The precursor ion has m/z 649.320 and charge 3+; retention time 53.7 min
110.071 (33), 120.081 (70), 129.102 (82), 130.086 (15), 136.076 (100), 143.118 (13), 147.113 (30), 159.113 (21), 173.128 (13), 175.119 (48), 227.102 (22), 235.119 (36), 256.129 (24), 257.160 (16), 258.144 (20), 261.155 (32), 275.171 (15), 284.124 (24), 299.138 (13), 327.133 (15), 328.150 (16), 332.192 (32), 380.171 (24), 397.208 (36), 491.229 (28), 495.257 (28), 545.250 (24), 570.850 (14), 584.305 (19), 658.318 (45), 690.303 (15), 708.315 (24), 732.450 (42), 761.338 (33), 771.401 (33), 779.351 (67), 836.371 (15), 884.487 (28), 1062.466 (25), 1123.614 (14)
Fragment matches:
mz,ion
147.113,y_1
261.155,y_2
332.192,y_3
495.257,y_4
658.318,y_5
771.401,y_6
884.487,y_7
584.305,y_9(2+)
235.119,b_2
545.250,b_4
708.315,b_5
779.351,b_6
1062.466,b_8
129.102,y_1-18
130.086,y_1-17
380.171,b_3-18
690.303,b_5-18
761.338,b_6-18
256.129,internal PE(cam)-28
284.124,internal PE(cam)
299.138,internal YY-28
327.133,internal YY
397.208,internal PE(cam)L
110.071,immonium H
120.081,immonium F
136.076,immonium Y
Possible identities:
  HPYFYAPE(cam)LLYYANK, 0.75
  other, 0.25

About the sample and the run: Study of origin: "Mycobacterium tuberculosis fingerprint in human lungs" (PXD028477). Species in the dataset: Homo sapiens and Mycobacterium tuberculosis H37Rv. The protease here was trypsin. Instrument = Q Exactive HF-X.